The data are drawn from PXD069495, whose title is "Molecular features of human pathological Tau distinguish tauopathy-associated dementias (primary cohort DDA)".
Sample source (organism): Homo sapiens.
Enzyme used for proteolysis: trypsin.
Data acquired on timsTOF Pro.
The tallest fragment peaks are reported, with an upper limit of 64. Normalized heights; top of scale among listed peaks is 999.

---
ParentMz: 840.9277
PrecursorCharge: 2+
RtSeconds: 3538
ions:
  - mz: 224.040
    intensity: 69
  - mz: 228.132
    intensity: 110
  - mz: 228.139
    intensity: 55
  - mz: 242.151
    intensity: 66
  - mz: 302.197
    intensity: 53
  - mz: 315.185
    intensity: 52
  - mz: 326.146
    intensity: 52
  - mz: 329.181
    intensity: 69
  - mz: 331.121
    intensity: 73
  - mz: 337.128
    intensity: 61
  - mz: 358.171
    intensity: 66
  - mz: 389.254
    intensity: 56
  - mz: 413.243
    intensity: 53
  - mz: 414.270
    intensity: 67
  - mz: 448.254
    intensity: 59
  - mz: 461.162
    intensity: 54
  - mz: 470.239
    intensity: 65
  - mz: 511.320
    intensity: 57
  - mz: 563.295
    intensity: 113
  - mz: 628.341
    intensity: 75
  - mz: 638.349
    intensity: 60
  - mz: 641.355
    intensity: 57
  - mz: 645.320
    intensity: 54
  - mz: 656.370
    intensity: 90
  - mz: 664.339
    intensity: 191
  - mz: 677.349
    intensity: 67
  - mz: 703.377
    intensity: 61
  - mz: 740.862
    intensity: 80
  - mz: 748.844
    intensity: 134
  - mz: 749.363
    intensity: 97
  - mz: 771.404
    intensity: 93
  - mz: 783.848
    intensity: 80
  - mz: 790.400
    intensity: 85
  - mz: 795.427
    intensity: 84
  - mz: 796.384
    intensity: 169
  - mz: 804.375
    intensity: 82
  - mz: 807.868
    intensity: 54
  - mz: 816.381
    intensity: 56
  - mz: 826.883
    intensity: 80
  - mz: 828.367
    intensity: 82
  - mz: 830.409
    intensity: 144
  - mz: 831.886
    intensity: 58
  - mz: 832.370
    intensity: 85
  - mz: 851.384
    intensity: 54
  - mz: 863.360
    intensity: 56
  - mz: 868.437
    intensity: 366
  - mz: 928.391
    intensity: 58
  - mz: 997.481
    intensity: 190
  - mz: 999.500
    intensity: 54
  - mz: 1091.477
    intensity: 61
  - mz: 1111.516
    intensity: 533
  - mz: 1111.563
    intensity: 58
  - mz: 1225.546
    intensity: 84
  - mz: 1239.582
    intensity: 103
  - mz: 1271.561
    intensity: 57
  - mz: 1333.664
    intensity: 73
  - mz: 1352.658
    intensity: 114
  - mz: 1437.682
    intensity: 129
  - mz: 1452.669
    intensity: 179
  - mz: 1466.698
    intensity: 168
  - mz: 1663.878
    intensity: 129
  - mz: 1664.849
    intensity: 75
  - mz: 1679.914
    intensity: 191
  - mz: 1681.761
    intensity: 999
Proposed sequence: TINLQNEGFTC(+71.04)TIR
Reliability: confident
Mods: propionamide on C11; Calculated monoisotopic mass: 1679.8301 Da; Precursor mass error: +6.4 ppm; Protein: Teneurin-4 (TENM4, Q6N022); Taxon: Homo sapiens; Precursor neutral mass: 1679.841 Da
Assigned peaks: {"y3": 389.254, "y4": 563.295, "y5": 664.339, "y7": 868.437, "y8": 997.481, "y9": 1111.516, "y10": 1239.582, "y11": 1352.658, "y12": 1466.698, "y13++": 790.400, "b3": 329.181, "b7-NH3": 796.384, "b9-H2O": 999.500}